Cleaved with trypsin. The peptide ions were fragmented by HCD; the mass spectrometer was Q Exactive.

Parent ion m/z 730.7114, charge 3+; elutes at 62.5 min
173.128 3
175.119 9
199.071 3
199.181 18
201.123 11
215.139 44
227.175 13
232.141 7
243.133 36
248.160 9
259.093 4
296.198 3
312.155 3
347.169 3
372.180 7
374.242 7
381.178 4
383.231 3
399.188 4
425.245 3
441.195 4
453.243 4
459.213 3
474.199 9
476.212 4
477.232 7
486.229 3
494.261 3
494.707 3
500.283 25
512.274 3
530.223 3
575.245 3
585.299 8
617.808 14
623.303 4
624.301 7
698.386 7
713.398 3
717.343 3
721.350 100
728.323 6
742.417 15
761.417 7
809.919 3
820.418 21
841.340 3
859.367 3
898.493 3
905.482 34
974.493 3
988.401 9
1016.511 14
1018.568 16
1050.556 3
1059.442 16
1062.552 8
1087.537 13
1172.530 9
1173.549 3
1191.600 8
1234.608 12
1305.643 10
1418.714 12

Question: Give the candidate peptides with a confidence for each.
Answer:
* LEESLSIINEK[GG]VPFNDTK	near certain, 99%

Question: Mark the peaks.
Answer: 248.160 y2, 477.232 y4, 624.301 y5, 721.350 y6, 820.418 y7, 1062.552 y8, 1191.600 y9, 1305.643 y10, 1418.714 y11, 809.919 y13++, 974.493 y16++, 243.133 b2, 372.180 b3, 459.213 b4, 441.195 b4-H2O, 905.482 b15-H2O++, 215.139 a2, 173.128 int(SL-CO), 199.181 int(II-CO), 201.123 int(SL), 227.175 int(II), 259.093 int(EE), 474.199 int(PFND), 486.229 int(NEK[GG]), 575.245 int(PFNDT), 585.299 int(NEK[GG]V)

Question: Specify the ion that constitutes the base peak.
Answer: The peak at m/z 721.350 is assigned to y6, which represents the last 6 residues (PFNDTK), charge 1+.

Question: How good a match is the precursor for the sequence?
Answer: The mass error is -4.2 ppm, as the calculated m/z is 730.7145.

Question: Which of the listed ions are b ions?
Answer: b2, b3 and b4.